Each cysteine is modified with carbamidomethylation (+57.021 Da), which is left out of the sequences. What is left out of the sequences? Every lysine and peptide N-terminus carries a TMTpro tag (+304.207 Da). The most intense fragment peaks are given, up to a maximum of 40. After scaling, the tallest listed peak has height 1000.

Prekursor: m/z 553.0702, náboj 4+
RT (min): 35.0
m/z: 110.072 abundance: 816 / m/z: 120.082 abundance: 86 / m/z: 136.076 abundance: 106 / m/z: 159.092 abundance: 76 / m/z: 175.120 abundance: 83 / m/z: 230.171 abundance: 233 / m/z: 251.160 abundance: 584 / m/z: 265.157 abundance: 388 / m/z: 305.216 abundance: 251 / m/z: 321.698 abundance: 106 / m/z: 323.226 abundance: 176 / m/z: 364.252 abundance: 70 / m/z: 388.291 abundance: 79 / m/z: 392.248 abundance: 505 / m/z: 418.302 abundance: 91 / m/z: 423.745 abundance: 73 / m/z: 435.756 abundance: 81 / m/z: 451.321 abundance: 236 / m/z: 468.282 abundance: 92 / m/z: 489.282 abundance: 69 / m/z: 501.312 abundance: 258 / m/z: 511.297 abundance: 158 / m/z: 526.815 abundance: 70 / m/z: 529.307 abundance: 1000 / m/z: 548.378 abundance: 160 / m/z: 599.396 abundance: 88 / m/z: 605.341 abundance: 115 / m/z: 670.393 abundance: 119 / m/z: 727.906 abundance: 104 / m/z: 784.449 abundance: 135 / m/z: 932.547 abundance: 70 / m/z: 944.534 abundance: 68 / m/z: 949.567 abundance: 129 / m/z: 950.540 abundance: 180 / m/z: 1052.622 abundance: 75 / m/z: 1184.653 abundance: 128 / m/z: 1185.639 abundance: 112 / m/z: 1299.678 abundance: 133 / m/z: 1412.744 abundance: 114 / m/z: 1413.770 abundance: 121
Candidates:
  SHILDSSIFSNRPK, probability 99%
PTMs: only the fixed ones; Chemical formula: C86[13C]14H163N23[15N]4O28; Backbone bonds with an ion: 8 of 13; Species: Mus musculus; Observed mass: 2208.252 Da
Fragment annotation: imm(H) (110.072), imm(F) (120.082), b2++ (265.157), tag ion (305.216), b3++ (321.698), a1+ (364.252), b1+ (392.248), b5++ (435.756), y1+ (451.321), a2+ (501.312), b2-H2O+ (511.297), y6++ (526.815), b2+ (529.307), y2+ (548.378), y9++ (670.393), y10++ (727.906), y11++ (784.449), y6+ (1052.622)

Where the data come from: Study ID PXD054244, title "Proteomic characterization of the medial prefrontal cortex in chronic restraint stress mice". The sample originates from Mus musculus. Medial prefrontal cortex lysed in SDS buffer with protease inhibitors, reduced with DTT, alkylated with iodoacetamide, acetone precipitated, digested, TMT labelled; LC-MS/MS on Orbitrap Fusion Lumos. Experimental condition: material: medial prefrontal cortex. Protease: trypsin. Acquired on Orbitrap Fusion Lumos.